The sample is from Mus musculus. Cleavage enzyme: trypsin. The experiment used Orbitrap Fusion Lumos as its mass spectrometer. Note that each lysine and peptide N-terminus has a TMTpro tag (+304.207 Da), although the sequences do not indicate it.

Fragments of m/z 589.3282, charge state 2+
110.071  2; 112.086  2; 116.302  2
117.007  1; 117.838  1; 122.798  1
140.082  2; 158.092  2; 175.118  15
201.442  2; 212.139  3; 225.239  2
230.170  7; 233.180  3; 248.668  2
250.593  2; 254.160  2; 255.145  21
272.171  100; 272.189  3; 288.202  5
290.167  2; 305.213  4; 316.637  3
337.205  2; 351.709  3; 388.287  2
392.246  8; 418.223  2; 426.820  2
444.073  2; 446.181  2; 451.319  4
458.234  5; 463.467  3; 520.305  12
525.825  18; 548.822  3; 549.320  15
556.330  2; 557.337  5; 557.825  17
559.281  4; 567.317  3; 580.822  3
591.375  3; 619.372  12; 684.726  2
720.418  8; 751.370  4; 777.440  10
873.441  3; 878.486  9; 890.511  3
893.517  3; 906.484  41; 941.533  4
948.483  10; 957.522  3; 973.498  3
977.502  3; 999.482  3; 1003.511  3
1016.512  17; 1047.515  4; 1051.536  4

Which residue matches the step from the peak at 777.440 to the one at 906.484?
The separation is 129.044, consistent with glutamate (E) at residue mass 129.043.

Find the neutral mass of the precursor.
1176.642 Da, i.e. (m/z − 1.00728) × 2.

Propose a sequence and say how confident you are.
SQVTGEPR
Estimated confidence: 99%

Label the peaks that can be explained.
175.118 → y1
272.171 → y2
458.234 → y4
559.281 → y5
392.246 → b1
520.305 → b2
619.372 → b3
720.418 → b4
777.440 → b5
906.484 → b6
158.092 → y1-NH3
254.160 → y2-H2O
255.145 → y2-NH3
591.375 → a3
878.486 → a6
112.086 → R-NH3 immonium
305.213 → intact tag

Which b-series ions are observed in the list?
b1, b2, b3, b4, b5 and b6.

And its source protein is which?
Junctional sarcoplasmic reticulum protein 1 (Jsrp1, Q3MI48), residues 271 to 278.

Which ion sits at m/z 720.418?
Ion b4 is the peak at m/z 720.418: the first 4 residues (SQVT), charge 1+.